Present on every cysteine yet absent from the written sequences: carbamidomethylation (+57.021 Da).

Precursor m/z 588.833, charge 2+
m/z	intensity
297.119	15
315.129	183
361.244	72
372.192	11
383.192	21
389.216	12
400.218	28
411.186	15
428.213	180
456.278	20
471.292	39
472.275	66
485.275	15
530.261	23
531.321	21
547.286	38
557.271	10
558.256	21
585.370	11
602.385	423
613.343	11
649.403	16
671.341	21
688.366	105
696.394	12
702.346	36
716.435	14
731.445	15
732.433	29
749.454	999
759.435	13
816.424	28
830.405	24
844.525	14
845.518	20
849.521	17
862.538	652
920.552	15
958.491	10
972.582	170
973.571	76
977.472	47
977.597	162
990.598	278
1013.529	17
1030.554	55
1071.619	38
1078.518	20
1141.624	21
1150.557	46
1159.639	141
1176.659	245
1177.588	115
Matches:
  DAQLFIQK[+86.0368]K, probability 0.90
Chemical formula: C54H89N13O16
Monoisotopic mass: 1175.6550 Da
Matched intensity: 77%
Neutral mass: 1175.651 Da
Order taken from the database: none
Ions assigned: y2 at 361.244 | y4 at 602.385 | y5 at 749.454 | y6 at 862.538 | y7 at 990.598 | y8++ at 531.321 | b3 at 315.129 | b4 at 428.213 | b6 at 688.366 | b7 at 816.424 | b8 at 1030.554 | y3-H2O at 471.292 | y3-NH3 at 472.275 | y5-NH3 at 732.433 | y6-NH3 at 845.518 | y7-NH3 at 973.571 | b3-H2O at 297.119 | b4-NH3 at 411.186 | b5-H2O at 557.271 | b5-NH3 at 558.256 | b6-NH3 at 671.341 | b8-NH3 at 1013.529 | a4 at 400.218 | precursor at 1176.659 | internal QLF at 389.216 | internal IQK[+86.0368] at 456.278

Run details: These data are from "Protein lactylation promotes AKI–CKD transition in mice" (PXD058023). Sample organism: Mus musculus. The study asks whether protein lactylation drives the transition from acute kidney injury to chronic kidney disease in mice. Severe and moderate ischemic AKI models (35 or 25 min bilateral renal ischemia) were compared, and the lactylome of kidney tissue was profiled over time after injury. Digestion enzyme: trypsin. Which instrument? timsTOF Pro. Note that fragments of known charge are reported as if singly charged.